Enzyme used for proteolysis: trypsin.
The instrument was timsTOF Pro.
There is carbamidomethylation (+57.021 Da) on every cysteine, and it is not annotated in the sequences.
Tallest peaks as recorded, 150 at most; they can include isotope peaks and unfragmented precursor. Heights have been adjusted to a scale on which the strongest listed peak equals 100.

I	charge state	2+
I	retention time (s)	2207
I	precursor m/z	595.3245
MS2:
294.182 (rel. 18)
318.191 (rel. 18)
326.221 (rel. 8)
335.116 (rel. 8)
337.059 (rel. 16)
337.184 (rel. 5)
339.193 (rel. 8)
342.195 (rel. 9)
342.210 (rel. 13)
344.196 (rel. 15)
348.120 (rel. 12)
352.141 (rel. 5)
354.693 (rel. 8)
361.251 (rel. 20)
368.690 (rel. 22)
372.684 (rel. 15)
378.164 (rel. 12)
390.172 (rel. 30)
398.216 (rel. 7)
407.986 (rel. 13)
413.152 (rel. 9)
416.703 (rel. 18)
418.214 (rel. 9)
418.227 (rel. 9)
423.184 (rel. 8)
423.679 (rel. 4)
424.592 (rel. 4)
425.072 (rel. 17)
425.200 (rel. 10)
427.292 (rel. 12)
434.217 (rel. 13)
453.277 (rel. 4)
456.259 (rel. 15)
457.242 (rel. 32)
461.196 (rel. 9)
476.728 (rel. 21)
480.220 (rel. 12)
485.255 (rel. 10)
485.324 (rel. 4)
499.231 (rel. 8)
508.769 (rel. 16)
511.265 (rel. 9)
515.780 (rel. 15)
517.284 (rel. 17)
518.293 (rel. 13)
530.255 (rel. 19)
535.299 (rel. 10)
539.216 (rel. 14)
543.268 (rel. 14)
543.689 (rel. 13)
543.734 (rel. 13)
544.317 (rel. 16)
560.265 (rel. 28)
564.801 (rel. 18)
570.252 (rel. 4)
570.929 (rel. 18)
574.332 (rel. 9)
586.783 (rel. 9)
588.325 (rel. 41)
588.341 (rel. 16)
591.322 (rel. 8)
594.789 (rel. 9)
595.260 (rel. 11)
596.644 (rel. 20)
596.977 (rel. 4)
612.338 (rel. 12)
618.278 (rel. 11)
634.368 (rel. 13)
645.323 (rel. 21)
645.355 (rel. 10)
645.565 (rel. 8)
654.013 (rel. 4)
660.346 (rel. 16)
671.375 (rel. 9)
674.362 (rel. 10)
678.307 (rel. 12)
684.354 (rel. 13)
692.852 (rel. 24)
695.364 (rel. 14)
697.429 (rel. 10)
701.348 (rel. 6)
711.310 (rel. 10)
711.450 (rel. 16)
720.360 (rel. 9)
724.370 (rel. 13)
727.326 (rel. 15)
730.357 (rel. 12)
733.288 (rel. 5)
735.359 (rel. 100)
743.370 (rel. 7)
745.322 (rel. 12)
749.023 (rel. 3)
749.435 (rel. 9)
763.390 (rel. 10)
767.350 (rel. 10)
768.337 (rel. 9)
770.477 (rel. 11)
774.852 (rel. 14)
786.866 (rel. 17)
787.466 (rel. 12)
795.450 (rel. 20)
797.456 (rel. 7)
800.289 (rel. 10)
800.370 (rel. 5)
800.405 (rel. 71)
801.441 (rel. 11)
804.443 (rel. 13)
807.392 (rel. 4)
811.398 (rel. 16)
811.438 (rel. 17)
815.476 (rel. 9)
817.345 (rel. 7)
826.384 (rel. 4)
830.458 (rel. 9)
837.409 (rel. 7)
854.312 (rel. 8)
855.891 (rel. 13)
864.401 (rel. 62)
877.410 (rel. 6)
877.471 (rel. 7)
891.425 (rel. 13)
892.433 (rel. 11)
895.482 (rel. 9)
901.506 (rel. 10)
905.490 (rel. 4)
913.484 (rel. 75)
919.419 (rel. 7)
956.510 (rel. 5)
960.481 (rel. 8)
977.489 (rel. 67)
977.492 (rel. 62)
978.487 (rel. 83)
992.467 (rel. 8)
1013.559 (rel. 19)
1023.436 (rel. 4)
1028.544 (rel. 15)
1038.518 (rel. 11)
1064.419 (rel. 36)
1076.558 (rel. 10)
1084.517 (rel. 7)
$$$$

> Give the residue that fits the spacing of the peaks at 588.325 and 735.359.
Subtraction gives 147.034, which matches the residue mass of methionine (M) with oxidation (147.035).

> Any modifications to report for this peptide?
Yes. Modification entry: oxidation on M5.

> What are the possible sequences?
IVLEM(+15.99)AVGWR - almost certain, 99%

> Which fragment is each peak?
735.36 = y(6); 913.48 = y(8)-CH4SO; 800.41 = y(7)-CH4SO; 977.49 = y(8); 864.40 = y(7); 588.33 = y(5); 811.44 = b(8)-H2O; 517.28 = y(4); 1076.56 = y(9); 418.21 = y(3)

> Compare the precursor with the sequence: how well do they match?
The m/z should be 595.3235 in theory, so the error is +1.6 ppm.

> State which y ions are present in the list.
y3, y4, y5, y6, y7, y8 and y9.